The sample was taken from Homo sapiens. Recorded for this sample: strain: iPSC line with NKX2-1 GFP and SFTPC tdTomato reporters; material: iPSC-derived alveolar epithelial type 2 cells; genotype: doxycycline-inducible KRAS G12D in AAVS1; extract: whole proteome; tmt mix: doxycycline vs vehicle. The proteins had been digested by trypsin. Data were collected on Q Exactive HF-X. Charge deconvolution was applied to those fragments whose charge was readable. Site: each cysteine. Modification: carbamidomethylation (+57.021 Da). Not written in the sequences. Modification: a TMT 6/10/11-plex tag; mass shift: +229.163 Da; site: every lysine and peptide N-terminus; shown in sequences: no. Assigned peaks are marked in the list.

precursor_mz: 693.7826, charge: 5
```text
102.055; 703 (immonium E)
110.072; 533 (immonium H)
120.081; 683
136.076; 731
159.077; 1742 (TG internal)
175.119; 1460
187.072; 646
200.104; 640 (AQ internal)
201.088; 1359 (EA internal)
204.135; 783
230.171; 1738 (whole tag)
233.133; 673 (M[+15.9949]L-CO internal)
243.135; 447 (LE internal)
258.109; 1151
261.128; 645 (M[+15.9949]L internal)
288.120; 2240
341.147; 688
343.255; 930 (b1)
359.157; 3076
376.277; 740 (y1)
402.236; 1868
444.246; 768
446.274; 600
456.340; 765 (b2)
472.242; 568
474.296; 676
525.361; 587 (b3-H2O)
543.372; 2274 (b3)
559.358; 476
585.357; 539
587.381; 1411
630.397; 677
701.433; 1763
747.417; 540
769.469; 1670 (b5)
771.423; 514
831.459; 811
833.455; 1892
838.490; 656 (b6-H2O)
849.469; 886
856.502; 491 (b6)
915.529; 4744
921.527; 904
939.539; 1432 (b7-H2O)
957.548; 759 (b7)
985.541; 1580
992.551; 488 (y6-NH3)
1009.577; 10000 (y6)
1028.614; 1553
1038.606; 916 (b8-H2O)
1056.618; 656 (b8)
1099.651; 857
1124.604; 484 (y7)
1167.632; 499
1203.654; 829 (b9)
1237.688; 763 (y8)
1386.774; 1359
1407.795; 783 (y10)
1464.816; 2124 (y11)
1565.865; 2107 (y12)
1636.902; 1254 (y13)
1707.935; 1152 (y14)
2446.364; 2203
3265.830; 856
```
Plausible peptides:
#1 LISPESTVM[+15.9949]LLEAQAATGGIIDPHRNEK (0.99)
Formula: C145[13C]8H256N38[15N]2O48S
Calculated monoisotopic mass: 3463.8750 Da
Precursor mass error: +0.5 ppm
Backbone bonds with an ion: 17 of 27
Source protein: Desmoplakin (DSP, P15924)
Measured neutral mass: 3463.877 Da
Residues the ladder does not order: P4-E5, L10-Q14, G19-I20, P23-E27